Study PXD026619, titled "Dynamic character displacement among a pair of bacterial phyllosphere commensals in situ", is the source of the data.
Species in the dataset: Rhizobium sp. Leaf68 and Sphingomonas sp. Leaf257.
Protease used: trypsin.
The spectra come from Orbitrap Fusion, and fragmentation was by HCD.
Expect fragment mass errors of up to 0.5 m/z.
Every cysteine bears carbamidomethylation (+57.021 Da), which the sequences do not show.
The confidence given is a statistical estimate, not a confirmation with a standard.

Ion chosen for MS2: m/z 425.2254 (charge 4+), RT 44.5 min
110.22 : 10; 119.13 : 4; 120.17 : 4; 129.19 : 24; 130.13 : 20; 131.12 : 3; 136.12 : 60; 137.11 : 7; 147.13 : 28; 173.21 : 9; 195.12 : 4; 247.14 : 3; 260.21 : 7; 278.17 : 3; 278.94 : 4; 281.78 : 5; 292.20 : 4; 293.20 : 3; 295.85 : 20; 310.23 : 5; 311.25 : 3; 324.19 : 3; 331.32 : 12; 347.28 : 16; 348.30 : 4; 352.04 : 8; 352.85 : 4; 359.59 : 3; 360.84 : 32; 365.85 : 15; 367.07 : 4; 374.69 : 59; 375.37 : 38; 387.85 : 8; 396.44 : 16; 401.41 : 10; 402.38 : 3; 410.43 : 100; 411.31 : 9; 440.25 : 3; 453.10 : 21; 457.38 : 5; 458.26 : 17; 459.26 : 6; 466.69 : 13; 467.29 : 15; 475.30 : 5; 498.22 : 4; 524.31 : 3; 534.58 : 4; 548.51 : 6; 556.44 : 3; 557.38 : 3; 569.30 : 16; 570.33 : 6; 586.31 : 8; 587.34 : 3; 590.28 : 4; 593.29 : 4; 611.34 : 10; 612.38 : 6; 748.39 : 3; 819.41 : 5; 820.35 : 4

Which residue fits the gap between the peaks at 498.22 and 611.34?
gap=113.12; residue=leucine or isoleucine (L/I); residue mass=113.08

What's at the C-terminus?
Lysine, symbol K.

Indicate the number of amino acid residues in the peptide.
15 amino acid residues.

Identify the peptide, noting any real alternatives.
- TGHAMLHALYQQSLK (prob. 0.99)

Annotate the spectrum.
imm H 110.22, y1-H2O 129.19, imm Y 136.12, y1 147.13, y2 260.21, b3-H2O 278.17, y3 347.28, b7-H2O 2+ or b10 3+ 365.85, b7 2+ 374.69, b8 2+ 410.43, y7 2+ 440.25, b9 2+ or y8-H2O 2+ 466.69, y4 475.30, b5 498.22, b10 2+ 548.51, b6-H2O 593.29, b6 611.34, b8 819.41

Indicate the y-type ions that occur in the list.
y1, y2, y3, y4 and y7.

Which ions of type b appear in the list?
b5, b6, b7, b8 and b10.

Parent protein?
Succinate dehydrogenase flavoprotein subunit (sdhA, A0ABU5LS17, Sphingomonas sanguinis), residues 147 to 161 (shared; other genes: 6).

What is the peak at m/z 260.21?
The peak at m/z 260.21 is y2: the last 2 residues (LK), charge 1+.